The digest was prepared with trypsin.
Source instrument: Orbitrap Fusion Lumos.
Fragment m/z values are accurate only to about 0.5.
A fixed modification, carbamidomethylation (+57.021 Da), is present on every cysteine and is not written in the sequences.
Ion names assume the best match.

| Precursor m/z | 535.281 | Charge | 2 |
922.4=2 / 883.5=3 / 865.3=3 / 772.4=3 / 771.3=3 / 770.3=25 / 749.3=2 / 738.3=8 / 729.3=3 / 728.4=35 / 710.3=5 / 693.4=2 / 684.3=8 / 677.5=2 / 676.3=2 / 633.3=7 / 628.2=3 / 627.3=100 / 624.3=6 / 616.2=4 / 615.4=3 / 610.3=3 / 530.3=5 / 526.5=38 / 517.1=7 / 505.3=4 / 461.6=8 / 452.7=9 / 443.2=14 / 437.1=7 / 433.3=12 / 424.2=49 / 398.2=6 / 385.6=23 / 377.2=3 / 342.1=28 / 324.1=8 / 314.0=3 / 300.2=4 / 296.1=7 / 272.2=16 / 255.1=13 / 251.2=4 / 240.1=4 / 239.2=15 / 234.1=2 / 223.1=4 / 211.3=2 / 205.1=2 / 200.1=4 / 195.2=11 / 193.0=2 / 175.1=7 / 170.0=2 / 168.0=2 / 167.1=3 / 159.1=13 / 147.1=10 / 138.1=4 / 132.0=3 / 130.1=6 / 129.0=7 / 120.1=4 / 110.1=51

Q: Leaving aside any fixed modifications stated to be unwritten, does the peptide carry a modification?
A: No modifications to list.

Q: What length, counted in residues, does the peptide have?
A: 9 amino acid residues.

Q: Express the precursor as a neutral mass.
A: Evaluating 2 × (m/z − 1.00728) gives 1068.547 Da.

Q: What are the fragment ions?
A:
* 627.3 = y(5)
* 110.1 = H immonium
* 424.2 = y(7)-H2O 2+
* 526.5 = parent-H2O 2+
* 728.4 = y(6)
* 342.1 = b(3)
* 443.2 = b(4)
* 433.3 = y(7) 2+
* 452.7 = y(8)-H2O 2+
* 461.6 = y(8) 2+
* 324.1 = b(3)-H2O
* 175.1 = y(1)
* 530.3 = y(4)
* 710.3 = y(6)-H2O
* 628.2 = y(5) iso1
* 610.3 = y(5)-NH3
* 729.3 = y(6) iso1
* 749.3 = b(7)-H2O
* 922.4 = y(8)
* 205.1 = b(2)

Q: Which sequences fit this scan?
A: FGHTPVQQR
Probability: 99%

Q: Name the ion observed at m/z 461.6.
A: Peak m/z 461.6 -> y(8) 2+: the last 8 residues (GHTPVQQR), charge 2+.